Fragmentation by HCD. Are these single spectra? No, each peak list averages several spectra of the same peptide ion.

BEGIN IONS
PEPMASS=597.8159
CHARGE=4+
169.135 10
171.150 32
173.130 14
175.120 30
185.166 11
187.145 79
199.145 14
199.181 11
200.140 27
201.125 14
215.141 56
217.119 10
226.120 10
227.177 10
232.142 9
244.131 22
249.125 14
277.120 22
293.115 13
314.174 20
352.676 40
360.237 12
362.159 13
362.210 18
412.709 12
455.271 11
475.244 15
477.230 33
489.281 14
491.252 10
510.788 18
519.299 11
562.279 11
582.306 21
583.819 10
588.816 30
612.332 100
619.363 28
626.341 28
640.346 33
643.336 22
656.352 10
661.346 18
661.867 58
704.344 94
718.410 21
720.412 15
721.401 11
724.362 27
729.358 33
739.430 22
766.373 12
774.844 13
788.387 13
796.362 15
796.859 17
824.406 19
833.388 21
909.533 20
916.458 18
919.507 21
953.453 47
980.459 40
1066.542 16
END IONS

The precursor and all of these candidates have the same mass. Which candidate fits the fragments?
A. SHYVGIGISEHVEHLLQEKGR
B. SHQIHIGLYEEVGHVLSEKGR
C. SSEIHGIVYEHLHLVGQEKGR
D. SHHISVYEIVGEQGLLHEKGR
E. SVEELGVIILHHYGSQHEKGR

D, namely SHHISVYEIVGEQGLLHEKGR.

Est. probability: 0.99
Fragment ions: 175.120: y1+ | 232.142: y2+ | 360.237: y3+ | 362.159: b3+ | 412.709: b7++ | 455.271: y8++ | 475.244: b4+ | 477.230: b8++ | 489.281: y4+ | 510.788: y9-NH3++ | 519.299: y9++ | 562.279: b5+ | 583.819: y10++ | 612.332: y11++ | 626.341: y5+ | 643.336: b6-H2O+ | 661.346: b6+ | 661.867: y12++ | 718.410: y13++ | 739.430: y6+ | 824.406: b7+ | 909.533: y8+ | 953.453: b8+ | 1066.542: b9+